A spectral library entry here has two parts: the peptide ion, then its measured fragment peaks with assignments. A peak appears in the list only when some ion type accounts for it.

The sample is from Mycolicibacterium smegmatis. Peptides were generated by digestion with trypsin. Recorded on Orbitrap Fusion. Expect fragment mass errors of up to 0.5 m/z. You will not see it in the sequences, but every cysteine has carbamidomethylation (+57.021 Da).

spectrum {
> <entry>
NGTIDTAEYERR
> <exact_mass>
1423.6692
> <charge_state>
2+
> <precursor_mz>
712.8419
#ProductMz INTENSITY ion
172.08 10.5 b2
175.12 24.6 y1
255.11 19.6 b3-H2O
273.09 16.3 b3
331.28 19.3 y2
368.23 5.6 b4-H2O
386.17 2.9 b4
462.84 100.0 y7^2+
520.27 7.9 y8^2+
584.29 2.8 b6-H2O
606.29 6.6 y4-NH3
623.34 4.8 y4
627.54 11.7 y10^2+
655.84 7.4 y11^2+
703.76 12.0 prec-H2O^2+
735.28 8.6 y5-NH3
752.28 3.2 y5
806.45 8.4 y6-NH3
807.45 3.5 y6-NH3 13C
907.45 10.1 y7-NH3
924.39 6.7 y7
1022.44 23.3 y8-NH3
1023.40 5.2 y8-NH3 13C
1039.53 4.5 y8
1135.62 6.6 y9-NH3
1136.49 2.6 y9-NH3 13C
1152.53 2.7 y9
1250.64 2.9 b11
1251.55 2.7 b11 13C
}
Certainty: firm

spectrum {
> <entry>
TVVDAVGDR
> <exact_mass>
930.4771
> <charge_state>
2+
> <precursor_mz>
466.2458
#ProductMz INTENSITY ion
158.05 3.8 y1-NH3
173.14 100.0 a2
175.12 21.1 y1
183.11 2.3 b2-H2O
201.13 30.0 b2
330.20 5.5 y3-NH3
347.21 8.1 y3
429.20 3.1 y4-NH3
446.26 7.5 y4
517.28 34.0 y5
518.22 7.0 y5 13C
632.27 22.8 y6
633.28 4.7 y6 13C
731.37 54.2 y7
732.33 8.6 y7 13C
830.35 2.1 y8
}
Certainty: firm